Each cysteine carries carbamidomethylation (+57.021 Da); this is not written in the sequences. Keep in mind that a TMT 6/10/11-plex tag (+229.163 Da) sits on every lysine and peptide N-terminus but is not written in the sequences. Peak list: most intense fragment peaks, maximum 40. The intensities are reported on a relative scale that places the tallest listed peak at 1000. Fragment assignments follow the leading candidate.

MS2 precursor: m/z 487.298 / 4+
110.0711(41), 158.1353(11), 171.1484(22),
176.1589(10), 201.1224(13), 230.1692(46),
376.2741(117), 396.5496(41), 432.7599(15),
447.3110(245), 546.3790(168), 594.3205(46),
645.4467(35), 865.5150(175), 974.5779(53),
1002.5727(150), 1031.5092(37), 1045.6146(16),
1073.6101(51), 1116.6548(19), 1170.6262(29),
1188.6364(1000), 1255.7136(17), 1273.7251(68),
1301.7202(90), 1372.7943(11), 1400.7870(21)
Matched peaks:
376.2741  y1+
447.3110  y2+
546.3790  y3+
645.4467  y4+
865.5150  b3+
1002.5727  b4+
1073.6101  b5+
1188.6364  b6+
1301.7202  b7+
1400.7870  b8+
1170.6262  b6-H2O+
974.5779  a4+
1045.6146  a5+
1273.7251  a7+
1372.7943  a8+
110.0711  H immonium
230.1692  intact tag
Hits:
  YKDHADIVVAK [0.99]
Elemental formula: C81[13C]12H151N18[15N]3O23
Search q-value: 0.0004
Source protein: Protein disulfide-isomerase (NEMVEDRAFT_v1g118540, A7SHH5)
Location: 411-421
Order not shown by the fragments: Y1-D3

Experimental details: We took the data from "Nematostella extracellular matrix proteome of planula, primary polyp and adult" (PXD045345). The sample was prepared from Nematostella vectensis. Digestion protease: trypsin. Note that the instrument was Q Exactive.